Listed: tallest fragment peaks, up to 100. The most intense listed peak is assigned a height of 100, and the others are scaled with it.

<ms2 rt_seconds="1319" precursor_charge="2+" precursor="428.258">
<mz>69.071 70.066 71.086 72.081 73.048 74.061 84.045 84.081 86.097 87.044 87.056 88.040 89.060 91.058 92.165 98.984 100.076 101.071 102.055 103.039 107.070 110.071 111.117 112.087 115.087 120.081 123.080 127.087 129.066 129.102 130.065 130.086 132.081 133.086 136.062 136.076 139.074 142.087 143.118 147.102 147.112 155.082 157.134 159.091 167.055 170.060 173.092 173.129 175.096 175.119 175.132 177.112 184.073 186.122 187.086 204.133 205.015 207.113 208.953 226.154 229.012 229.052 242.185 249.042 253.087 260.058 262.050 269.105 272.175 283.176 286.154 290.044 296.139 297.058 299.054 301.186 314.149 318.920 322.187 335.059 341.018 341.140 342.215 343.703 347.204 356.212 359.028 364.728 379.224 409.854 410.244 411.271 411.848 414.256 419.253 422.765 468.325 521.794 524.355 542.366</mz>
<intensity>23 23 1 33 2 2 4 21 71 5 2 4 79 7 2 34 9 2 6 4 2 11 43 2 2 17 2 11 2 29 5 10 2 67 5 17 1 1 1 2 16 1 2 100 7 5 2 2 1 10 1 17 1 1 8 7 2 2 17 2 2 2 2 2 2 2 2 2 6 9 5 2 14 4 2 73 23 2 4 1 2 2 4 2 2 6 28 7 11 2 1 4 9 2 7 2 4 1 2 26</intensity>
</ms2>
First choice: [Formyl]-VWIKPGK
P(correct): 85%
Modified residues: formylation on the N-terminus
Molecular formula: C42H66N10O9
Calculated mass: 854.5014 Da
Bonds covered: 5 of 6
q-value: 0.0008
Taxon: Caulobacter vibrioides
Neutral mass: 854.501 Da
Order taken from the database: I3-K4
Fragment annotation: 70.07 Imm-P; 72.08 Imm-V; 84.08 Imm-K-NH3; 86.10 Imm-L/I; 100.08 a1; 127.09 internal PG-CO; 129.10 y1-H2O; 130.09 y1-NH3; 147.11 y1; 155.08 internal PG; 159.09 Imm-W; 186.12 y2-H2O; 204.13 y2; 226.15 internal KP; 242.19 internal IK; 283.18 y3-H2O; 286.15 a2; 296.14 b2-H2O; 301.19 y3; 314.15 b2; 356.21 y6-NH3^2; 364.73 y6^2; 411.27 y4-H2O; 419.25 precursor-H2O^2; 542.37 y5

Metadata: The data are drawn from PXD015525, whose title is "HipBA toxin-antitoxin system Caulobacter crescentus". Sample source (organism): Caulobacter vibrioides NA1000. Sample conditions: strain: NA1000; material: cells; genotype: wild type; time: exponential phase; medium: PYE; extract: SCX fraction, IMAC phosphopeptide enrichment. Cleaved with trypsin. Run on Q Exactive, fragmented with HCD.